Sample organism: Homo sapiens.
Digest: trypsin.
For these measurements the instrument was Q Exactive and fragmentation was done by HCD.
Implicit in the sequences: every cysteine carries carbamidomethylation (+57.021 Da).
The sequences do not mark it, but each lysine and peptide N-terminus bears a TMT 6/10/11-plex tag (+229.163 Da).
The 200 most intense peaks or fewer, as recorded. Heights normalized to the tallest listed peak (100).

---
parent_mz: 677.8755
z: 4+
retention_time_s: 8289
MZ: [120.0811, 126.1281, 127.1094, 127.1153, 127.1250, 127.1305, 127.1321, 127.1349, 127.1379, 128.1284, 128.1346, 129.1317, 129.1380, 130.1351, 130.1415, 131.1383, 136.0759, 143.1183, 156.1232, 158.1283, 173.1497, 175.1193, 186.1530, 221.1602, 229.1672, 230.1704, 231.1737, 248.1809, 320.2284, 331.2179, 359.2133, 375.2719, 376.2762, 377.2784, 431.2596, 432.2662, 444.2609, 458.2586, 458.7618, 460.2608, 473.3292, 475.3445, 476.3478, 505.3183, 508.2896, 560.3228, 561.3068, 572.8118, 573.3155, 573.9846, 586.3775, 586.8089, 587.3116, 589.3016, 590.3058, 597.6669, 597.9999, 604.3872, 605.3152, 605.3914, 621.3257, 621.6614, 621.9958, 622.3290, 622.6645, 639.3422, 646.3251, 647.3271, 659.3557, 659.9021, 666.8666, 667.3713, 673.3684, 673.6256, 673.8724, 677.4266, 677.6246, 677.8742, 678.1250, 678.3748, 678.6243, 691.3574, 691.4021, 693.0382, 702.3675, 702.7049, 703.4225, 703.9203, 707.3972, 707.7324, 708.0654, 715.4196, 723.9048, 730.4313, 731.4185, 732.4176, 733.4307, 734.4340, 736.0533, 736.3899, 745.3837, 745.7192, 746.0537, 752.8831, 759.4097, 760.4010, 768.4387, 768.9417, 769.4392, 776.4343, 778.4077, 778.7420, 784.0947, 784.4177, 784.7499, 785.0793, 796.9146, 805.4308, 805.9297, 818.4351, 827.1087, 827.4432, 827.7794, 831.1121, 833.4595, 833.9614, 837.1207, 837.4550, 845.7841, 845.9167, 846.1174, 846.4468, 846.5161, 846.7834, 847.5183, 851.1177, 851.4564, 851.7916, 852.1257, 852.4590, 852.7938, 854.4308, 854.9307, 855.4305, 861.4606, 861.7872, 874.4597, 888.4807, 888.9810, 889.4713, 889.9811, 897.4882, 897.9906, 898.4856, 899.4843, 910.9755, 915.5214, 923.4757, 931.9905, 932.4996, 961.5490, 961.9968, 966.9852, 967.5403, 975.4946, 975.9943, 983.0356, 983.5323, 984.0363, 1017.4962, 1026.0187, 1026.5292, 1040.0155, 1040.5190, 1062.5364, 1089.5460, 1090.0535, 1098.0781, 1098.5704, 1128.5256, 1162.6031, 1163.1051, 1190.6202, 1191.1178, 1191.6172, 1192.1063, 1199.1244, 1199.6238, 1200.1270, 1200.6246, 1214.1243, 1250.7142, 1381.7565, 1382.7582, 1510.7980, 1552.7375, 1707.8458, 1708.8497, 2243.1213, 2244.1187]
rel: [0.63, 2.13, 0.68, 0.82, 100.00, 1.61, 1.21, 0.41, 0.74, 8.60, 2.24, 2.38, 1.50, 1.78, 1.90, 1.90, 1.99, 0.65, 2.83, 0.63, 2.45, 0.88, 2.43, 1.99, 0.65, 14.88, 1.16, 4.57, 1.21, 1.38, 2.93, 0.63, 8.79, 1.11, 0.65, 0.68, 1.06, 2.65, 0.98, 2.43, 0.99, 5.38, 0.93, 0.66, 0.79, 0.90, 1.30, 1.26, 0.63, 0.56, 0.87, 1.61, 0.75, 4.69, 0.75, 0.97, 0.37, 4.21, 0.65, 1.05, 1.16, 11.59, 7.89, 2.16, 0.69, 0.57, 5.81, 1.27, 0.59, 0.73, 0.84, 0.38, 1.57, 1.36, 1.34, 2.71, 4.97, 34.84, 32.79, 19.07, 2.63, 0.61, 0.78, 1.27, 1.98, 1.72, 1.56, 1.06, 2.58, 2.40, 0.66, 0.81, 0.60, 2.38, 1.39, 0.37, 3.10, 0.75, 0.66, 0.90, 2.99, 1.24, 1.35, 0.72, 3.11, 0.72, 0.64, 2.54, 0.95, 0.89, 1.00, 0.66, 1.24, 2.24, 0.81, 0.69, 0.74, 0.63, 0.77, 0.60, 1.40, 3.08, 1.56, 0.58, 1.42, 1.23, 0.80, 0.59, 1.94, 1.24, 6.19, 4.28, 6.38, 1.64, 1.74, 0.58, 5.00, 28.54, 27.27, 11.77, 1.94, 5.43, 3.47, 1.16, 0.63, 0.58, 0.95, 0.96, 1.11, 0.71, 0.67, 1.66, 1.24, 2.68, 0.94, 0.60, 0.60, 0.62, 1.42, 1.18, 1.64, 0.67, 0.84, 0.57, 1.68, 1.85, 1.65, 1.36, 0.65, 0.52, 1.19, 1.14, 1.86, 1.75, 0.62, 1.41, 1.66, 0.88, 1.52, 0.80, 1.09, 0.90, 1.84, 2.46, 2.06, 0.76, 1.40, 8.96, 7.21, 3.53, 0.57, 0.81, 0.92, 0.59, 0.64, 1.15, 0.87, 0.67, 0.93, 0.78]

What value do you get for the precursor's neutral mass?
M = (m/z − 1.00728) × 4 = 2707.473 Da.

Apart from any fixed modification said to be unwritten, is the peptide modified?
No modifications to list.

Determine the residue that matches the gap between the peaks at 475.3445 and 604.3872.
A residue mass of 129.0426, that of glutamate (E), matches the observed gap of 129.0427.

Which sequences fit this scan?
#1 ETEGLRQEMSKDLEEVK: confident

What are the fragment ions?
* 126.1281 = reporter ion
* 127.1250 = reporter ion
* 127.1305 = reporter ion
* 127.1321 = reporter ion
* 127.1349 = reporter ion
* 127.1379 = reporter ion
* 128.1284 = reporter ion
* 128.1346 = reporter ion
* 129.1317 = reporter ion
* 129.1380 = reporter ion
* 130.1351 = reporter ion
* 130.1415 = reporter ion
* 131.1383 = reporter ion
* 230.1704 = cleaved tag
* 231.1737 = cleaved tag isotope
* 331.2179 = a1
* 359.2133 = b1
* 376.2762 = y1
* 377.2784 = y1 isotope
* 432.2662 = a2
* 458.2586 = b6 2+
* 458.7618 = b6 2+ isotope
* 460.2608 = b2
* 475.3445 = y2
* 476.3478 = y2 isotope
* 560.3228 = internal-SKD
* 561.3068 = a3
* 586.3775 = y3-H2O
* 586.8089 = b8 2+
* 587.3116 = b8 2+ isotope
* 589.3016 = b3
* 590.3058 = b3 isotope
* 604.3872 = y3
* 605.3914 = y3 isotope
* 621.6614 = b12 3+
* 621.9958 = b12 3+ isotope
* 622.3290 = b12 3+ 2nd isotope
* 622.6645 = b12 3+ 3rd isotope
* 646.3251 = b4
* 647.3271 = b4 isotope
* 659.3557 = b13 3+
* 659.9021 = y7 2+
* 673.3684 = prec-H2O 4+
* 673.6256 = prec-H2O 4+ isotope
* 673.8724 = prec-H2O 4+ 2nd isotope
* 677.8742 = prec 4+
* 678.1250 = prec 4+ isotope
* 678.3748 = prec 4+ 2nd isotope
* 678.6243 = prec 4+ 3rd isotope
* 702.3675 = b14 3+
* 702.7049 = b14 3+ isotope
* 703.4225 = y8 2+
* 703.9203 = y8 2+ isotope
* 707.3972 = y14 3+
* 707.7324 = y14 3+ isotope
* 708.0654 = y14 3+ 2nd isotope
* 715.4196 = y4-H2O
* 731.4185 = a5
* 732.4176 = a5 isotope
* 733.4307 = y4
* 734.4340 = y4 isotope
* 745.3837 = b15 3+
* 745.7192 = b15 3+ isotope
* 746.0537 = b15 3+ 2nd isotope
* 759.4097 = b5
* 768.9417 = y9 2+
* 769.4392 = y9 2+ isotope
* 778.4077 = b16 3+
* 778.7420 = b16 3+ isotope
* 784.0947 = y16 3+
* 833.4595 = y10 2+
* 833.9614 = y10 2+ isotope
* 846.5161 = y5
* 847.5183 = y5 isotope
* 888.4807 = y11-H2O 2+
* 888.9810 = y11-H2O 2+ isotope
* 897.4882 = y11 2+
* 897.9906 = y11 2+ isotope
* 898.4856 = b6-NH3
* 899.4843 = b6-NH3 isotope
* 923.4757 = b12-NH3 2+
* 931.9905 = b12 2+
* 932.4996 = b12 2+ isotope
* 961.5490 = y6

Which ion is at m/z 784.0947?
The peak at m/z 784.0947 is the ion y16 3+, which here means the last 16 residues (TEGLRQEMSKDLEEVK), charge 3+.

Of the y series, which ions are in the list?
y1, y2, y3, y4, y5, y6, y7, y8, y9, y10, y11, y14 and y16.

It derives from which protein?
Apolipoprotein A-I (APOA1, P02647), residues 102 to 118.

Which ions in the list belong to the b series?
b1, b2, b3, b4, b5, b6, b8, b12, b13, b14, b15 and b16.